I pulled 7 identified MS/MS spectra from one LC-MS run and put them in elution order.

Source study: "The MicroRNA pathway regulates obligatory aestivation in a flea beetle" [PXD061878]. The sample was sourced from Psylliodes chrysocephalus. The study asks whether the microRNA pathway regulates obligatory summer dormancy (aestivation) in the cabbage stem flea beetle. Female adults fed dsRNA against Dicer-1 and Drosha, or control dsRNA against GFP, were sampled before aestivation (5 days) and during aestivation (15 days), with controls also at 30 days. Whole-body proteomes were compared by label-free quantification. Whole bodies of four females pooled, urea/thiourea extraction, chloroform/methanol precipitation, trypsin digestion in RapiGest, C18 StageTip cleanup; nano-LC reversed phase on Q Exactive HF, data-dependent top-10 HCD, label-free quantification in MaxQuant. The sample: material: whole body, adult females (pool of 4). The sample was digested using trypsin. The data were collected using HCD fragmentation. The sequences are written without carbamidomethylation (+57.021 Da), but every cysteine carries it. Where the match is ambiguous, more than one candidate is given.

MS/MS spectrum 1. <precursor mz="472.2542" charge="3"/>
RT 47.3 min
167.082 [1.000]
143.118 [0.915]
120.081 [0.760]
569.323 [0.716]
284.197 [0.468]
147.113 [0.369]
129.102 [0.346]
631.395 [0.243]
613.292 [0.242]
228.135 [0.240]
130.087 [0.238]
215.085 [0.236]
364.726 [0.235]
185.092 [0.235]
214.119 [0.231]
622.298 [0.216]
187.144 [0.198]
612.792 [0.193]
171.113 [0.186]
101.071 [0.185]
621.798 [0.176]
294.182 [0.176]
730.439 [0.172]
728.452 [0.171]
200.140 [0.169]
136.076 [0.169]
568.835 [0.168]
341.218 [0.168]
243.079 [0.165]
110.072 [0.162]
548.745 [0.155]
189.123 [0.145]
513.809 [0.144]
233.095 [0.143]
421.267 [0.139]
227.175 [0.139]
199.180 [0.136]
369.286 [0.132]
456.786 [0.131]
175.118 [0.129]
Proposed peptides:
  EMQNALHILAFK [0.99]
Fragment annotation:
101.071: Imm-Q
110.072: Imm-H
120.081: Imm-F
129.102: y1-18
130.087: y1-17
147.113: y1
233.095: a2
243.079: b2-18
294.182: y2
364.726: y6^2+
421.267: y7^2+
456.786: y8^2+
513.809: y9^2+
569.323: y10-17^2+
728.452: y6

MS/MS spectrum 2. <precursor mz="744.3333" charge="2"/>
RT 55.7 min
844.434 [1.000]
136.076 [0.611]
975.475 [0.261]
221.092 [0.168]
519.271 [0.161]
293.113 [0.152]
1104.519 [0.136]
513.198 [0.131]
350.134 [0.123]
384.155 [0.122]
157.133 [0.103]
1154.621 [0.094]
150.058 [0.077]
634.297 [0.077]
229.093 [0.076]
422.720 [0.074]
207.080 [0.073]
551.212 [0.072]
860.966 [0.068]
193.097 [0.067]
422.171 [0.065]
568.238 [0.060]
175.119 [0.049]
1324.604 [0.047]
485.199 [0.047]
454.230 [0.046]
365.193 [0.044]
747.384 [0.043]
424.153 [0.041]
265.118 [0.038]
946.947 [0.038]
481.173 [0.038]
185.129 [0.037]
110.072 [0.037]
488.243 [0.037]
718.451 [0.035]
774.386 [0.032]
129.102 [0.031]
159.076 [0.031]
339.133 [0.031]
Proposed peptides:
  YGYEMPIDALCR [0.99]
Fragment annotation:
136.076: Imm-Y
157.133: int AL-28
175.119: y1
185.129: int AL
193.097: a2
221.092: b2
265.118: int YE-28
293.113: int YE
350.134: int GYE
365.193: y6-18^2+
384.155: b3
422.720: y7^2+
424.153: int YEM
481.173: int GYEM
485.199: a4
488.243: y8^2+
513.198: b4
519.271: y4
634.297: y5
747.384: y6
844.434: y7
975.475: y8
1104.519: y9
1324.604: y11

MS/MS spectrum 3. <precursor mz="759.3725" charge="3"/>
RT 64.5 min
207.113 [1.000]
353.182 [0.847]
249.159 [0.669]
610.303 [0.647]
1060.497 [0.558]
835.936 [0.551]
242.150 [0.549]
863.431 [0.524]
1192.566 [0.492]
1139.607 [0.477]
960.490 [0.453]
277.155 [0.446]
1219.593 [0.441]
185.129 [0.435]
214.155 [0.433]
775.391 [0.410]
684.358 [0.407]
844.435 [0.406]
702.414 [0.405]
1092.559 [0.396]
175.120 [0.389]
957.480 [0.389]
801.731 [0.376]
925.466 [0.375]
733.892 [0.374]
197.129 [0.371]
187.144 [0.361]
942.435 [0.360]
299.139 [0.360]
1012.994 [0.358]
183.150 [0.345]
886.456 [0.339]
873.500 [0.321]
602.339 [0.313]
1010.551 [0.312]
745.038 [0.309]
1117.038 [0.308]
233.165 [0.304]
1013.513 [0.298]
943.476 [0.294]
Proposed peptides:
  SFQNEGFVLDEHNIFNPIR [0.90]
Fragment annotation:
175.120: y1
207.113: a2
684.358: y11^2+
733.892: y12^2+
835.936: y14^2+
873.500: y7
957.480: y16^2+
1010.551: y8
1012.994: y17-17^2+
1139.607: y9

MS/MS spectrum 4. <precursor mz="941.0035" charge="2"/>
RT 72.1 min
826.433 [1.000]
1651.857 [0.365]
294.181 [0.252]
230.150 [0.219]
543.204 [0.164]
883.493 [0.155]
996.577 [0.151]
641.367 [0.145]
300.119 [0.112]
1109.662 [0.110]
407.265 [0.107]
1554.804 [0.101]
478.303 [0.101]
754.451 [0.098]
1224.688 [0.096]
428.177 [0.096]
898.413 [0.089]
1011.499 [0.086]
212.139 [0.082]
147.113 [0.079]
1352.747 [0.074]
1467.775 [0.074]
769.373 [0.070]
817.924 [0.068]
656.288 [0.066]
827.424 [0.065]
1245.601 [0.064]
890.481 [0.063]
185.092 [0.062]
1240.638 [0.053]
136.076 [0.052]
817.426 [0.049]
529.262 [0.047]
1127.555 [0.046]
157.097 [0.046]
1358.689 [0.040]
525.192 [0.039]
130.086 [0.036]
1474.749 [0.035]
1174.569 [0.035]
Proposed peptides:
  TKPSDQDLLEIYALFK [0.99]
Fragment annotation:
130.086: y1-17
136.076: Imm-Y
147.113: y1
157.097: int PS-28
185.092: int PS
212.139: b2-18
230.150: b2
294.181: y2
300.119: int PSD
407.265: y3
428.177: int PSDQ
478.303: y4
529.262: b5
543.204: int PSDQD
641.367: y5
656.288: int PSDQDL
754.451: y6
817.426: y14-18^2+
817.924: y14-17^2+
826.433: y14^2+
883.493: y7
890.481: y15^2+
996.577: y8
1109.662: y9
1127.555: b10
1224.688: y10
1240.638: b11
1352.747: y11
1467.775: y12
1474.749: b13
1554.804: y13
1651.857: y14

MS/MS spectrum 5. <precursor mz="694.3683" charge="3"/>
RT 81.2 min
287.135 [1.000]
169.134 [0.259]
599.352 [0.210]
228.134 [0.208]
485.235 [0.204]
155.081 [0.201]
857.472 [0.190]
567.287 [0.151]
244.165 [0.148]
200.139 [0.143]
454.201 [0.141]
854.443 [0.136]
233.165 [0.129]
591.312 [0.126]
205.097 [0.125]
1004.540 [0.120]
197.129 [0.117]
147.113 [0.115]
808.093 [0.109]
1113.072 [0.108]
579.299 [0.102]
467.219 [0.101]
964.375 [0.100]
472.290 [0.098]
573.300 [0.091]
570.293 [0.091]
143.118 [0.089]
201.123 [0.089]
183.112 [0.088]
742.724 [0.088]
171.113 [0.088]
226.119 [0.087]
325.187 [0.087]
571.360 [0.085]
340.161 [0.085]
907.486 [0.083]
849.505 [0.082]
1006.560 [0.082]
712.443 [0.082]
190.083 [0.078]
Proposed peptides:
  QVSYLPGGQNLLLNVPTPGN [0.90]
Fragment annotation:
190.083: y2
200.139: a2
228.134: b2
287.135: y3
325.187: int LPGG
340.161: int PGGQ
454.201: int PGGQN
485.235: y5
567.287: int PGGQNL
573.300: b5-18
591.312: b5
907.486: y9-17

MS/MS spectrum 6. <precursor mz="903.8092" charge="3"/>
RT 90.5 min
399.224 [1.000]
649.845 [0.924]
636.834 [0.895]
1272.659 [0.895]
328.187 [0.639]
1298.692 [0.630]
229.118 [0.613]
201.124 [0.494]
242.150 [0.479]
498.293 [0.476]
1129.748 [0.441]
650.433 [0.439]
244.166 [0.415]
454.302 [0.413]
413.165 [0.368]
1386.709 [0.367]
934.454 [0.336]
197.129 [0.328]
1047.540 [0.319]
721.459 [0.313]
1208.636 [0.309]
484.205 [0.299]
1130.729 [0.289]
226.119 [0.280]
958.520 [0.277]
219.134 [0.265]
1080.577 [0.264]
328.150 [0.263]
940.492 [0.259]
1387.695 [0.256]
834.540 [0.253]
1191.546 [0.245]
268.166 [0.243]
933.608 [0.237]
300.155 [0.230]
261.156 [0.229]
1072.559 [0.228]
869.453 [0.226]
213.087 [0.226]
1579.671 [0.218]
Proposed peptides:
  DLVAVLEEAGQVVNPQLM[Oxidation]ELAQQAK [0.90]
Fragment annotation:
201.124: a2
226.119: int PQ
229.118: b2
242.150: int QL
328.187: b3
399.224: b4
498.293: b5
636.834: y11^2+
869.453: b8
934.454: y8
940.492: b9
1047.540: y9
1272.659: y11
1386.709: y12

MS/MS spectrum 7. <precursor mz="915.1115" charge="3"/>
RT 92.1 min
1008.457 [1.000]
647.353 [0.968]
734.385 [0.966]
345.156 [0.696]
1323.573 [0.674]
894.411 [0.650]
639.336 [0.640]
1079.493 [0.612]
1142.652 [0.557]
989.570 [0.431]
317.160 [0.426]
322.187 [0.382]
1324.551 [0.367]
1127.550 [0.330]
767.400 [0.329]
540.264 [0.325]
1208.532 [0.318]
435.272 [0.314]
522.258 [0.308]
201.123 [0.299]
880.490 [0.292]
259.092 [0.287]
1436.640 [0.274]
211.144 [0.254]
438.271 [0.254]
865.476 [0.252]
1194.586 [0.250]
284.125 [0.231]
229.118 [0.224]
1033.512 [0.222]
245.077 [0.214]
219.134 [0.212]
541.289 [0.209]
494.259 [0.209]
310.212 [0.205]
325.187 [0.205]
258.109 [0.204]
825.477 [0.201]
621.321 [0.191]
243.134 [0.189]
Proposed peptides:
  EEAPLVQLGQELLDEANCSPDLFR [0.99]
Fragment annotation:
201.123: int LD-28
211.144: int PL
229.118: int LD
243.134: int EL
245.077: int DE
258.109: int QE
259.092: b2
310.212: int PLV
322.187: y2
435.272: y3
438.271: int PLVQ
522.258: b5-18
540.264: b5
621.321: b6-18
639.336: b6
647.353: y5
734.385: y6
767.400: b7
880.490: b8
894.411: y7
1008.457: y8
1079.493: y9
1194.586: b11
1208.532: y10
1323.573: y11
1436.640: y12